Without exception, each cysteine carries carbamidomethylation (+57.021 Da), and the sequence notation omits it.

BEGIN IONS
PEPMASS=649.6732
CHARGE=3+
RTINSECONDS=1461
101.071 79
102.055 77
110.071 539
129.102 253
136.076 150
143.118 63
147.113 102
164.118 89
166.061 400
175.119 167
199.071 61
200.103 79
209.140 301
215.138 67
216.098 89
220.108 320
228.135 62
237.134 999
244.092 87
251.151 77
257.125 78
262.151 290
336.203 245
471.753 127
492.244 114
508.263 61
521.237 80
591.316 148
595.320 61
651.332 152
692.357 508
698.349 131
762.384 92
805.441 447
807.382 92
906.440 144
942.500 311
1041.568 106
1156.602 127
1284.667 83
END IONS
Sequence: VHVAQQQDVHLTVTESR
Assignment confidence: confident, 99%
PTMs: none
Elemental formula: C82H135N27O28
Order taken from the database: V1-H2, A4-Q7, T12-V13, T14-E15
Peak annotations: 175.119 is y1 | 262.151 is y2 | 492.244 is y4 | 692.357 is y6 | 805.441 is y7 | 942.500 is y8 | 471.753 is y8^2+ | 1041.568 is y9 | 1156.602 is y10 | 237.134 is b2 | 336.203 is b3 | 906.440 is b8 | 698.349 is y12-NH3^2+ | 209.140 is a2 | 200.103 is internal-AQ | 215.138 is internal-LT | 216.098 is internal-QD-CO | 244.092 is internal-QD | 251.151 is internal-HL | 257.125 is internal-QQ | 101.071 is imm. Q | 102.055 is imm. E | 110.071 is imm. H

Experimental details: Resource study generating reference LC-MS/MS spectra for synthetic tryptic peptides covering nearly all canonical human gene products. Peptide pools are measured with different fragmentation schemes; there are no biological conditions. Method used for fragmentation: HCD. No biological sample was used; the peptides were synthesised.